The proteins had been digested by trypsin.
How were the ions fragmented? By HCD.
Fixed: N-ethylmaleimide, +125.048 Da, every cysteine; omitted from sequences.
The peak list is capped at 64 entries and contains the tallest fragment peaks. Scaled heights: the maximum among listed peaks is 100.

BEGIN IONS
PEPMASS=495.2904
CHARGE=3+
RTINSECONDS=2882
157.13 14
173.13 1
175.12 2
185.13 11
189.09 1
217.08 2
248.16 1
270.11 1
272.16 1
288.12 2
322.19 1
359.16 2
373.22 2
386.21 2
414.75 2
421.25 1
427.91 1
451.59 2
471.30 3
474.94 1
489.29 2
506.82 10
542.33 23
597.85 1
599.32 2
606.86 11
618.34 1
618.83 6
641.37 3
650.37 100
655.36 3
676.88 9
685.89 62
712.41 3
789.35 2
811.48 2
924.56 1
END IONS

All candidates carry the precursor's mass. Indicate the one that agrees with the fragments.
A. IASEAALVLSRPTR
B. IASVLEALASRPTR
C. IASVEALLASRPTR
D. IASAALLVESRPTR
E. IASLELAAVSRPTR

Selected: A, IASEAALVLSRPTR. Matched b and y ions stand at 11 for A, 7 for B, 7 for C, 7 for D and 7 for E.

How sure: 0.99
What each peak is: 175.12 y1; 373.22 y3; 414.75 y7(2+); 471.30 y8(2+); 506.82 y9(2+); 542.33 y10(2+); 606.86 y11(2+); 650.37 y12(2+); 685.89 y13(2+); 185.13 b2; 272.16 b3; 599.32 y5-NH3; 712.41 y6-NH3; 811.48 y7-NH3; 924.56 y8-NH3; 597.85 y11-H2O(2+); 641.37 y12-H2O(2+); 676.88 y13-H2O(2+); 157.13 a2; 489.29 p-H2O(3+); 189.09 internal SE-CO; 217.08 internal SE; 270.11 internal ASE-H2O; 288.12 internal ASE; 359.16 internal ASEA